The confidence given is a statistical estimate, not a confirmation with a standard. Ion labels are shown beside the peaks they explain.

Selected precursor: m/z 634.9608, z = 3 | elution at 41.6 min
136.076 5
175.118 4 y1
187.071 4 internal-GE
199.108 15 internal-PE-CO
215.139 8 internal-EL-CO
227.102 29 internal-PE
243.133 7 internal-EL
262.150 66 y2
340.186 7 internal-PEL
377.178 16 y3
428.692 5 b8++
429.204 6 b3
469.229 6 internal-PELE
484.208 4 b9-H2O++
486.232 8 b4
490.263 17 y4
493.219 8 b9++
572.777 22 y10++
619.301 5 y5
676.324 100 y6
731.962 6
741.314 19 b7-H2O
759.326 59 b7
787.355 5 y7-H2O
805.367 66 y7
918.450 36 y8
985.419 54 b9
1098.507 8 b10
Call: K(gg)GEGGTDPELEGELDSR (very strong, 99%)
Mods: a diglycine remnant of ubiquitin on K1
Precursor error: +0.2 ppm
Backbone bonds with an ion: 12 of 16
Protein: Anaphase-promoting complex subunit 2 (Anapc2, Q8BZQ7)
Precursor neutral mass: 1901.861 Da

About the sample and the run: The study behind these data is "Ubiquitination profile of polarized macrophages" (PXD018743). Source species: Mus musculus. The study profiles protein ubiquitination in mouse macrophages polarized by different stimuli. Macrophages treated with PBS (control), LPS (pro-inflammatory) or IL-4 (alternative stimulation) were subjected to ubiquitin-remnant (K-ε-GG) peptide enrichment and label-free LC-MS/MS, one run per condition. Urea lysis, DTT reduction, iodoacetamide alkylation, trypsin digestion, C18 desalting, K-ε-GG antibody enrichment (PTMScan); nanoLC on 30 cm C18 column, Q Exactive Plus data-dependent top 10, positive mode. The sample: material: macrophages; treatment: lipopolysaccharide; extract: K-ε-GG ubiquitin remnant peptide enrichment. The digest was prepared with trypsin. The method of fragmentation was HCD.